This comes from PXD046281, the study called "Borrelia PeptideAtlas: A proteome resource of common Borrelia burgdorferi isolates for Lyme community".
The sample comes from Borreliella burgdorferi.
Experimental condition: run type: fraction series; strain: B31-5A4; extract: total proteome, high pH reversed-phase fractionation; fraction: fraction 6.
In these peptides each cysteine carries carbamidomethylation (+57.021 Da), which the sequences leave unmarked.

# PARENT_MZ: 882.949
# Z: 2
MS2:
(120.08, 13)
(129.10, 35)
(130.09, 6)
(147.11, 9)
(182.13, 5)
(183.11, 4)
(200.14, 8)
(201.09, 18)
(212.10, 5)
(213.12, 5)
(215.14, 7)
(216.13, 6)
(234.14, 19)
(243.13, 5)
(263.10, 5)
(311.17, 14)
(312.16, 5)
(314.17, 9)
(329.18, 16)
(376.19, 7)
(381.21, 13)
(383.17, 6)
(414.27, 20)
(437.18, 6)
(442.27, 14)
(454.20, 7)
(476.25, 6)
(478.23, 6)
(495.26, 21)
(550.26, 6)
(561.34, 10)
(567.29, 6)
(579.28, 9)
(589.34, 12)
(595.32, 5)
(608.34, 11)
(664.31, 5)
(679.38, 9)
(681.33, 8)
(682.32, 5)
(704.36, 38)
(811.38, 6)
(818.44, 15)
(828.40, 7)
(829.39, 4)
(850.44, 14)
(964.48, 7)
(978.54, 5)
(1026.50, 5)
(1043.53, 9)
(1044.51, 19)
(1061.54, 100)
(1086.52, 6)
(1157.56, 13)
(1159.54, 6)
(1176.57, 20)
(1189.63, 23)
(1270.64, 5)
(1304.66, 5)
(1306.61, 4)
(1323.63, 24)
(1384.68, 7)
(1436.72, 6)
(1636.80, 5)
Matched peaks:
mz,ion
147.11,y1 +K
234.14,y2 +S
381.21,y3 +F
495.26,y4 +N
608.34,y5 +L
679.38,y6 +A
850.44,y8 +GN
964.48,y9 +N
1061.54,y10 +P
1176.57,y11 +N(+0.98)
1323.63,y12 +F
1436.72,y13 +I
1636.80,y15 +AE
200.14,b2 +KA
329.18,b3 +E
442.27,b4 +I
589.34,b5 +F
704.36,b6 +N(+0.98)
1086.52,b10
1157.56,b11 +A
579.28,b11++
1270.64,b12 +L
1384.68,b13 +N
129.10,y1-H2O
130.09,y1-NH3
216.13,y2-H2O
478.23,y4-NH3
1043.53,y10-H2O
1044.51,y10-NH3
1159.54,y11-NH3
1306.61,y12-NH3
182.13,b2-H2O
183.11,b2-NH3
311.17,b3-H2O
312.16,b3-NH3
414.27,a4
561.34,a5
201.09,internal-AE
212.10,internal-PN
215.14,internal-EI-CO
243.13,internal-EI
263.10,internal-FN(+0.98)
314.17,internal-AEI
376.19,internal-IFN(+0.98)
383.17,internal-PNGN
454.20,internal-PNGNA
567.29,internal-PNGNAL
120.08,imm F
Candidate: KAEIFN(+0.98)PNGNALNFSK
Probability: 99%
Not ruled out: none
Theoretical neutral mass: 1763.8842 Da
Intensity explained: 84%
Backbone bonds with an ion: 14 of 15
Observed mass: 1763.883 Da